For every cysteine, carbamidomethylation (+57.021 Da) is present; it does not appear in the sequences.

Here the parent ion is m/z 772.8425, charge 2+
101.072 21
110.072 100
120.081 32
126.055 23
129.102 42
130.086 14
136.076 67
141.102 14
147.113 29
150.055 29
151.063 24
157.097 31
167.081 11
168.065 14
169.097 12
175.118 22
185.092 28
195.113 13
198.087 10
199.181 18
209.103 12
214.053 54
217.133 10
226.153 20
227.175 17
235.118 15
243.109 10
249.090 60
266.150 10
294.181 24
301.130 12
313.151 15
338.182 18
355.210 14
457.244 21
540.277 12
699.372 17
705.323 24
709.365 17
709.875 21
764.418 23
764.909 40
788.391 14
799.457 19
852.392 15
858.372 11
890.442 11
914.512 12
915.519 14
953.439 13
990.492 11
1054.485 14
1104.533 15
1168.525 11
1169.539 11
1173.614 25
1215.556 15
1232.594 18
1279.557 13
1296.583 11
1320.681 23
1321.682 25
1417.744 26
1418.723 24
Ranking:
1. TM(ox)QNTTFTM(ox)YFK 99%
Modified residues: oxidation on M2 and oxidation on M9
Calculated mass: 1543.6687 Da
Mass error: +1.1 ppm
Matched intensity: 38%
Observed mass: 1543.670 Da
Order not fixed by the main ion series: T1-M2, T8-M9
Fragment ions: imm(Y) at 136.076; b2+ at 249.090; y1-H2O+ at 129.102; imm(F) at 120.081; y1+ at 147.113; b2-CH4SO+ at 185.092; y2+ at 294.181; y5+ at 705.323; imm(Q) at 101.072; y3+ at 457.244; y10-CH4SO+ at 1232.594; b3-CH4SO+ at 313.151; y6+ at 852.392; y9-CH4SO+ at 1104.533; y1-NH3+ at 130.086; y8+ at 1054.485; y6-CH4SO+ at 788.391; y7+ at 953.439; y10-NH3+ at 1279.557; y4-CH4SO+ at 540.277; y8-CH4SO+ at 990.492; y9+ at 1168.525; y10+ at 1296.583

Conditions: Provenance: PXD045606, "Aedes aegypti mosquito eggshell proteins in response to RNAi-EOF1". The sample under study is from Aedes aegypti aegypti. Experimental condition: material: eggshell from mature ovarian follicles; extract: 6 M guanidine hydrochloride extraction, gel band; time: 4 days after blood meal. Peptides were produced with trypsin as the protease. Acquisition was done on Q Exactive Plus.